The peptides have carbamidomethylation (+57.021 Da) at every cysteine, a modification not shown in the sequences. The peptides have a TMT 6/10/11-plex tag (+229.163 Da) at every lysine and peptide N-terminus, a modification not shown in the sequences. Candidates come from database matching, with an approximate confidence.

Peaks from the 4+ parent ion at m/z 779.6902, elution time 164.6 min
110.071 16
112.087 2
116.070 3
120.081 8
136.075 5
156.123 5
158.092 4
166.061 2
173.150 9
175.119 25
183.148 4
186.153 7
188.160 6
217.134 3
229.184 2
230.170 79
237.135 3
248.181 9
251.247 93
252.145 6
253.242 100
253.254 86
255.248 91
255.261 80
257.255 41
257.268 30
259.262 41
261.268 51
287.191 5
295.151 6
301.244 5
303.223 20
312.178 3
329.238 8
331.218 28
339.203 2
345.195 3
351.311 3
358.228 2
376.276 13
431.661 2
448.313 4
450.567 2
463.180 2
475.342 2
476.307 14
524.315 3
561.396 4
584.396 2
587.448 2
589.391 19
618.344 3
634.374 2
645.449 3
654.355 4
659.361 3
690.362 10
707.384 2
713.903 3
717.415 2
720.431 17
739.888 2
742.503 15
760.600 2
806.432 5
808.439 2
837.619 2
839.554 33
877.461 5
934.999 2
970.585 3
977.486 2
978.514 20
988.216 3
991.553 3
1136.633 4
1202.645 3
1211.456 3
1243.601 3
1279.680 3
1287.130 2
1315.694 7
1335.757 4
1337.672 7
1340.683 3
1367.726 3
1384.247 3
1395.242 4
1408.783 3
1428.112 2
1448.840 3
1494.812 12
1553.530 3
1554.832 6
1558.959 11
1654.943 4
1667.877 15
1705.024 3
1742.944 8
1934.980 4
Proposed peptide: TPFDKMEVFNIKTAFFTVHR
Conf.: high, 90%
Other contenders: none
PTMs: only the fixed ones | Precursor error: +0.6 ppm | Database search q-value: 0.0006 | From protein: Vitellogenin domain-containing protein (MGAL_10B034052, A0A8B6EE10) | Protein positions: 505-524 | Organism: Mytilus galloprovincialis | Stretches of unproven order: P2-D4, M6-E7, V8-N10, F16-V18
What each peak is:
175.119	y1+
312.178	y2+
659.361	y5+
806.432	y6+
877.461	y7+
978.514	y8+
1335.757	y9+
1448.840	y10+
331.218	b1+
690.362	b4+
524.315	b5++
654.355	b7++
1667.877	b10+
158.092	y1-NH3+
295.151	y2-NH3+
1384.247	y19-H2O++
303.223	a1+
110.071	imm(H)
112.087	imm(R-NH3)
120.081	imm(F)
230.170	intact tag
Likely co-fragmented peptide: VFLMPPGLVK/2 at m/z 779.99, with y1+ 376.276, y2+ 475.342, b2+ 476.307, b3+ 589.391, y4+ 645.449, b4+ 720.431, y5+ 742.503, y6+ 839.554

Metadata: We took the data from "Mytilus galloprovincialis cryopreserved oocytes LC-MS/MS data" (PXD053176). Sample source (organism): Mytilus galloprovincialis. Experimental condition: material: oocytes; multiplexed conditions: seawater control, DMSO 1.5 M, ethylene glycol 1.5 M, each cryoprotectant with flash freezing or monitored slow freezing; fraction: 8. Proteins were proteolysed with trypsin. Data were collected on LTQ Orbitrap Elite.